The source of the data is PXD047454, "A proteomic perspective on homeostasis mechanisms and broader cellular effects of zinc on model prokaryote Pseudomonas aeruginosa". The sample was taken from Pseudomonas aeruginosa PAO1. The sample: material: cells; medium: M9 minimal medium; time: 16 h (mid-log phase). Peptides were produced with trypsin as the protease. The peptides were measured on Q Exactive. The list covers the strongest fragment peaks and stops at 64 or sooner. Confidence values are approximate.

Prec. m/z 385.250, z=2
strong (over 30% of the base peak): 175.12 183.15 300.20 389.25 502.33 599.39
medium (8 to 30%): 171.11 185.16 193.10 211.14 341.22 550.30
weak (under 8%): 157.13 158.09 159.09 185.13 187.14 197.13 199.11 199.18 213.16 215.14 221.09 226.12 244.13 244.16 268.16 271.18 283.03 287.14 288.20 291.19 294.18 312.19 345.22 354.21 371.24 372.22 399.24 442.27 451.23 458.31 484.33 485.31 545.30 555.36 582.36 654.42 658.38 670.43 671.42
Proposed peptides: {"VAPITLR": "99%"}
Monoisotopic mass: 768.4858 Da | Explained intensity: 81% | Bond coverage: 6 of 6 | From protein: Phenylalanine--tRNA ligase beta subunit (pheT, Q9I0A4) | Location: 402-408 | Species: Pseudomonas aeruginosa | Observed mass: 768.485 Da
Annotated peaks: 389.25: y3; 599.39: y5; 502.33: y4; 300.20: y5++; 183.15: internal-PI-CO; 175.12: y1; 171.11: b2; 211.14: internal-PI; 215.14: internal-IT; 291.19: y5-H2O++; 271.18: y2-NH3; 288.20: y2; 187.14: internal-IT-CO; 372.22: y3-NH3; 312.19: internal-PIT; 158.09: y1-NH3; 670.43: y6; 582.36: y5-NH3; 484.33: y4-H2O; 197.13: internal-IT-H2O; 294.18: internal-PIT-H2O; 371.24: y3-H2O; 268.16: b3